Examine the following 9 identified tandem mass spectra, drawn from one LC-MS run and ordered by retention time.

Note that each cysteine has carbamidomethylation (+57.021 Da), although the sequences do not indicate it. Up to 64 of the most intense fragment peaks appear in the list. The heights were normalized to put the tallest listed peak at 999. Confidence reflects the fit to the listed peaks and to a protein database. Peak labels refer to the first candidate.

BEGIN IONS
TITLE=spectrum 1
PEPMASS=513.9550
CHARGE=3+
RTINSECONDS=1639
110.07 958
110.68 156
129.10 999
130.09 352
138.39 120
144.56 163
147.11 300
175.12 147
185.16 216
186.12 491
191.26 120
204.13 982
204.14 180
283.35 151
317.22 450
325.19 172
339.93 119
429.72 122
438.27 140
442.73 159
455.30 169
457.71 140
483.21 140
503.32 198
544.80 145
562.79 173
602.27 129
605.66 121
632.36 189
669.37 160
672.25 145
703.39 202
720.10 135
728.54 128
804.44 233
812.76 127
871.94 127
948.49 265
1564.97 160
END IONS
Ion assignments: y1 +K at 147.11; y2 +G at 204.13; y3 +L at 317.22; y5 +SV at 503.32; y6 +E at 632.36; y7 +A at 703.39; y8 +T at 804.44; y10 +GS at 948.49; b4 at 455.30; b6(2+) +HG at 325.19; b11(2+) at 562.79; y1-18 at 129.10; y1-17 at 130.09; y2-18 at 186.12; b4-17 at 438.27; imm. H at 110.07
Assignment: KNVLHGSTAESVLGK (99%)
Modified residues: none
Elemental formula: C66H114N20O22

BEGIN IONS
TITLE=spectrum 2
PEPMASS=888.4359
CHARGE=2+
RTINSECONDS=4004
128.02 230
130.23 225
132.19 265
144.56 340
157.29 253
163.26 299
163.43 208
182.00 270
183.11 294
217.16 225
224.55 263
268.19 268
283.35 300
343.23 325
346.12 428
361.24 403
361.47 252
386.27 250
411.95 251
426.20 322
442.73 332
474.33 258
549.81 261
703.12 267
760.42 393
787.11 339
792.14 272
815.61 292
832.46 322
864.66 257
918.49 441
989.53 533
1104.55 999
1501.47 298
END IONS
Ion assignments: y3 +LTK at 361.24; y4 +I at 474.33; y7 +GND at 760.42; y9 +SA at 918.49; y10 +A at 989.53; y11 +D at 1104.55; y3-18 at 343.23; b2-18 at 183.11; int(SEE) at 346.12
Assignment: LSEENVDASAGNDILTK (90%)
Modified residues: none
Elemental formula: C73H122N20O31

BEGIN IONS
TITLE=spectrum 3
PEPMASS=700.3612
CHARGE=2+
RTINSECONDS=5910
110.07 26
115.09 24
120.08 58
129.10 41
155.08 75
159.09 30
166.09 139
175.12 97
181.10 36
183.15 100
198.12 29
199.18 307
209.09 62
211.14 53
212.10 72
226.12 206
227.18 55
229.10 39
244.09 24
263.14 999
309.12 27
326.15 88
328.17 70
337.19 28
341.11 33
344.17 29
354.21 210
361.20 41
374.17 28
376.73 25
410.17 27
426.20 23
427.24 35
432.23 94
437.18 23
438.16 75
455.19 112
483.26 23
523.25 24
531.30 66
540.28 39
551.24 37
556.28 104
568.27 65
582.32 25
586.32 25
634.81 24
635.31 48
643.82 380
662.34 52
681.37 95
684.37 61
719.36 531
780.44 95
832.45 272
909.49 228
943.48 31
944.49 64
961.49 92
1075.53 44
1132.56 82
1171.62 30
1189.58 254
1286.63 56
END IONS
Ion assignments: y1 +R at 175.12; y2 +W at 361.20; y3 +A at 432.23; y4 +V at 531.30; y5 +M at 662.34; y6 +G at 719.36; y7 +I at 832.45; y8 +E at 961.49; y9 +N at 1075.53; y10 +G at 1132.56; y11 +G at 1189.58; y12 +P at 1286.63; y12(2+) at 643.82; b2 +LP at 211.14; b6 at 568.27; y2-17 at 344.17; y8-18 at 943.48; y12-18(2+) at 634.81; y12-17(2+) at 635.31; b6-17 at 551.24; a2 at 183.15; a6 at 540.28; int(PGG) at 212.10; int(PGGN) at 326.15; int(PGGNE) at 455.19; imm. W at 159.09
Assignment: LPGGNEIGMVAWR (99%)
Modified residues: none
Elemental formula: C62H98N18O17S

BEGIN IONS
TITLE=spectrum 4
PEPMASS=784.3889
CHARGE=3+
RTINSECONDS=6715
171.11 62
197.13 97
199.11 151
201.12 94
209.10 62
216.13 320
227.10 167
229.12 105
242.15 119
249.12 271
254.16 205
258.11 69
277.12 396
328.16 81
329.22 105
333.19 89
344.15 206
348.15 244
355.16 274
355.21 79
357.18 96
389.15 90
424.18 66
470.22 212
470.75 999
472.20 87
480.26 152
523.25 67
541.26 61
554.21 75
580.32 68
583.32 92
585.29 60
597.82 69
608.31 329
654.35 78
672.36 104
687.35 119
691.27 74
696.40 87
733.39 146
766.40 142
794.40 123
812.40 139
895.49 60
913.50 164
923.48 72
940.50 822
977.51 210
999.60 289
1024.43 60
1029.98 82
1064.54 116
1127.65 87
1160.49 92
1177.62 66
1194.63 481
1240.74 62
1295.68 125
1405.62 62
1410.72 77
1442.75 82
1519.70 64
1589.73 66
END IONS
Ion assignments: y3 +HAK at 355.21; y5 +LD at 583.32; y6 +L at 696.40; y10 at 1194.63; y10(2+) at 597.82; y11 +T at 1295.68; y12 +F at 1442.75; b2 +FE at 277.12; b3 +A at 348.15; y2-17 at 201.12; a2 at 249.12
Assignment: FEAVYGNQFTPCQLLLDHAK (90%)
Modified residues: only the fixed ones
Elemental formula: C107H159N27O31S

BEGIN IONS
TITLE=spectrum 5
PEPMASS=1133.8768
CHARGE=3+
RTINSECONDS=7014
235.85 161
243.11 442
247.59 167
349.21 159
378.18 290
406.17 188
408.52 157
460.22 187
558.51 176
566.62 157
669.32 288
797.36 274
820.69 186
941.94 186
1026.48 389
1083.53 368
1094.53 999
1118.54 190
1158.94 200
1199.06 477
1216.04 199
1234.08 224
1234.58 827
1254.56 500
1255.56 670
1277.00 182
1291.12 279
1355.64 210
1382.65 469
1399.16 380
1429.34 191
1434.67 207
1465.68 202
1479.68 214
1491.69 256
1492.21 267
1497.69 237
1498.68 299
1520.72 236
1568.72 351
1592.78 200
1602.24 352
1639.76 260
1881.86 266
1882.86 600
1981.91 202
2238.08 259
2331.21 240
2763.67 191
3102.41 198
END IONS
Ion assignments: y6 at 797.36; y9 +PSL at 1094.53; y10 +C at 1254.56; y11 +K at 1382.65; y12 +D at 1497.69; y13 +A at 1568.72; y14 +A at 1639.76; y16 +NQ at 1881.86; y18(2+) +AV at 1026.48; y20(2+) +AL at 1118.54; y22(2+) +AC at 1234.08; y12-18 at 1479.68; int(GGGA) at 243.11; y10 M+1 at 1255.56
Assignment: VVYGGGASEIACALAVNQAADKCPSLEQYAMR (90%)
Modified residues: only the fixed ones
Elemental formula: C144H231N41O48S3

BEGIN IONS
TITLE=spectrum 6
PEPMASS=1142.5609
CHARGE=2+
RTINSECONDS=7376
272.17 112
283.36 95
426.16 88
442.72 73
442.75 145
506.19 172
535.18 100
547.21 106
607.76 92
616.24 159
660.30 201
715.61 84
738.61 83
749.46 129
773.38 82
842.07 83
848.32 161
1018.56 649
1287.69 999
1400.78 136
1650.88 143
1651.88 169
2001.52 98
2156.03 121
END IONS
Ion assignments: y6 at 749.46; y9 +PGD at 1018.56; y12 +PTA at 1287.69; y13 +L at 1400.78; y15 +SY at 1650.88; b5 at 535.18; b6-18 at 616.24; int(PGDYN) at 547.21; int(PGDYNI) at 660.30; y15 M+1 at 1651.88
Assignment: DGTCTVSYLPTAPGDYNIIVK (90%)
Modified residues: only the fixed ones
Elemental formula: C101H158N24O34S

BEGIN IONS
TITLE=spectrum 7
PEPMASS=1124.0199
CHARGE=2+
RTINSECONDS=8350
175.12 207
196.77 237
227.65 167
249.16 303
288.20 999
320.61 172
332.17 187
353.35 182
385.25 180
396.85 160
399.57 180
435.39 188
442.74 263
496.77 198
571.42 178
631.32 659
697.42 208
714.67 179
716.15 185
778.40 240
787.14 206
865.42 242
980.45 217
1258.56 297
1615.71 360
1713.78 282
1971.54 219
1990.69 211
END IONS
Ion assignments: y1 +R at 175.12; y2 +I at 288.20; y5 +PMD at 631.32; y6 +F at 778.40; y7 +S at 865.42; y8 +D at 980.45; y10 +YD at 1258.56; b14 at 1713.78; a2 at 249.16
Assignment: YLEQVDQLYDDSFPMDIR (90%)
Modified residues: none
Elemental formula: C100H147N23O34S

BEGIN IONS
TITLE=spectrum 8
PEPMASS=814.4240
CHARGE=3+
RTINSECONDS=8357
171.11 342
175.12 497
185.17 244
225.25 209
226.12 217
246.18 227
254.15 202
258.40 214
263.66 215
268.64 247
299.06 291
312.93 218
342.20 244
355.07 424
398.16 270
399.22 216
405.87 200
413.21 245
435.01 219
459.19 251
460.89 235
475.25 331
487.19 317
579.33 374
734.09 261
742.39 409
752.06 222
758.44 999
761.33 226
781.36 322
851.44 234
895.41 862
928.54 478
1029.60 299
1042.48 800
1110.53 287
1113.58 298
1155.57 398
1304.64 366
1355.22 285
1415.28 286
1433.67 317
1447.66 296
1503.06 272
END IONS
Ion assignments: y2 +VK at 246.18; y4 +DN at 475.25; y7 +GIL at 758.44; y9 +GL at 928.54; y10 +T at 1029.60; b7 at 781.36; b8 +N at 895.41; b9 +F at 1042.48; b10 +L at 1155.57; y6-18(2+) at 342.20; int(GILD) at 399.22
Assignment: HGICVVDNFLGAETGLGILDNVK (90%)
Modified residues: only the fixed ones
Elemental formula: C107H173N29O34S

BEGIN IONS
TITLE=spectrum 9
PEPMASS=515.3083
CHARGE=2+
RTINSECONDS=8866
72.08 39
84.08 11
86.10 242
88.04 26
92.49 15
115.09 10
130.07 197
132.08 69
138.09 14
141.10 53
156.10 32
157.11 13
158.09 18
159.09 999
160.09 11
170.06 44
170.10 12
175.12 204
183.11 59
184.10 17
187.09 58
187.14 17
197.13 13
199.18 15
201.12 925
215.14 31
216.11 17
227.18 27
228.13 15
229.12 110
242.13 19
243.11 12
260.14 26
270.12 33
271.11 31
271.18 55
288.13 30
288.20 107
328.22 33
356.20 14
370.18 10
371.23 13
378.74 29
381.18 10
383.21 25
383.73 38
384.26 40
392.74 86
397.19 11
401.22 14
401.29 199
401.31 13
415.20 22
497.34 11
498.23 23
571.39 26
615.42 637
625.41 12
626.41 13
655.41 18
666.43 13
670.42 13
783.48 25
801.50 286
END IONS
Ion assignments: y1 +R at 175.12; y2 +L at 288.20; y3 +L at 401.29; y5 +TL at 615.42; y6 +W at 801.50; b2 +DL at 229.12; b3 +W at 415.20; y1-18 at 157.11; y1-17 at 158.09; y2-17 at 271.18; y3-17 at 384.26; y4-17 at 497.34; y6-18 at 783.48; y6-17(2+) at 392.74; b3-18 at 397.19; b4-18 at 498.23; a1 at 88.04; a2 at 201.12; int(TL-28) at 187.14; int(TL-18) at 197.13; int(LL-28) at 199.18; int(TL) at 215.14; int(LL) at 227.18; int(WT-28) at 260.14; int(WT-18) at 270.12; int(WT) at 288.13; int(TLL) at 328.22; int(LWT-18) at 383.21; int(LWT) at 401.22; imm. L/I at 86.10; imm. W at 159.09
Assignment: DLWTLLLR (98%)
Modified residues: none
Elemental formula: C49H80N12O12

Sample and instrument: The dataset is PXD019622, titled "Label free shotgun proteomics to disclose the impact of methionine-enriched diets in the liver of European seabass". Biological source: Dicentrarchus labrax. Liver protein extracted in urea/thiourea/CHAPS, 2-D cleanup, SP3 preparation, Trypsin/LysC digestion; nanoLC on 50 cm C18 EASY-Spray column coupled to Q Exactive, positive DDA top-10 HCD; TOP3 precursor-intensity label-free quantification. Experimental condition: material: liver; time: 85 days of feeding. Proteins were proteolysed with trypsin. The instrument in this experiment was Q Exactive.